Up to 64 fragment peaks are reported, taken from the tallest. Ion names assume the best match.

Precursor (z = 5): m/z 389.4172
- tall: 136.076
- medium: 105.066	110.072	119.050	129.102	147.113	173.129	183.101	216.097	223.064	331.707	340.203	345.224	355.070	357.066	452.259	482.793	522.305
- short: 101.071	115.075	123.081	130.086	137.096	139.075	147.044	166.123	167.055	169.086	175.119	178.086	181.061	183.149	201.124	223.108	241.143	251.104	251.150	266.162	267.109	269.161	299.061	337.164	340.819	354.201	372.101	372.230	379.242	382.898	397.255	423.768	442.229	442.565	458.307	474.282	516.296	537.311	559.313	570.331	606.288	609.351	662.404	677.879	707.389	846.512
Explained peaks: [(147.113, "y1"), (397.255, "y3"), (662.404, "y5"), (331.707, "y5^2"), (423.768, "y7^2"), (609.351, "y10^2"), (677.879, "y11^2"), (452.259, "y11^3"), (522.305, "y13^3"), (251.104, "b2"), (129.102, "y1-18"), (130.086, "y1-17"), (379.242, "y3-18"), (223.108, "a2"), (606.288, "internal PLHEE"), (101.071, "immonium Q"), (110.072, "immonium H"), (136.076, "immonium Y")]
What it could be: {"YSQPLHEEIALHKHLK": "99%"}
PTMs: none
Chemical formula: C89H139N25O24
Calculated mass: 1942.0425 Da
Precursor mass error: +3.7 ppm
Backbone bonds with an ion: 8 of 15
Measured neutral mass: 1942.050 Da
Residues whose order the peaks leave open: Y1-S2, P4-L5, E7-I9, A10-L11, H12-K13, H14-L15
Likely also present: SLNRVHLLGR (3+, m/z 388.90): y1 175.119, b2 201.124, y3 345.224, y4 458.307, b5 570.331, b6 707.389

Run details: Species: Homo sapiens. Protease for the digest: trypsin. The peptide ions were fragmented by HCD.